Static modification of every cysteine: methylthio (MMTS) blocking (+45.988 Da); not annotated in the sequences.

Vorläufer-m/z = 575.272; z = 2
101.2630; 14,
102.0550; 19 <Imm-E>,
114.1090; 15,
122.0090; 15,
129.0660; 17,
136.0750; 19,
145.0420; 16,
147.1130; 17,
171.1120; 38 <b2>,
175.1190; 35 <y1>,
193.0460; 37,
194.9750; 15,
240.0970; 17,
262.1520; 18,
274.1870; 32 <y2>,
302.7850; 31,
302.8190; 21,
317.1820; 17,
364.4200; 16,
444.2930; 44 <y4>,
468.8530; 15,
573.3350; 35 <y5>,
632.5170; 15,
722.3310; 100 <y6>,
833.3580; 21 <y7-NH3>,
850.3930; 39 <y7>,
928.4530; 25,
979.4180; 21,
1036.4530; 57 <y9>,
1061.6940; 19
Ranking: {"LGEQCEAVVR": "99%"}
Modified residues: only the fixed ones | Bonds covered: 8 of 9 | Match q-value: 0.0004 | Measured neutral mass: 1148.529 Da | Residues whose order the peaks leave open: A7-V8

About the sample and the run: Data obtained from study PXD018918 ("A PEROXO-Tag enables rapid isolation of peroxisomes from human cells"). The sample is from Homo sapiens. Experimental condition: strain: HEK293T; material: whole-cell lysate; extract: none (whole-cell digest); pool: Control-PEROXO and HA-PEROXO cells combined, high pH fractionated. Protease for the digest: trypsin. Spectrometer: Q Exactive HF-X.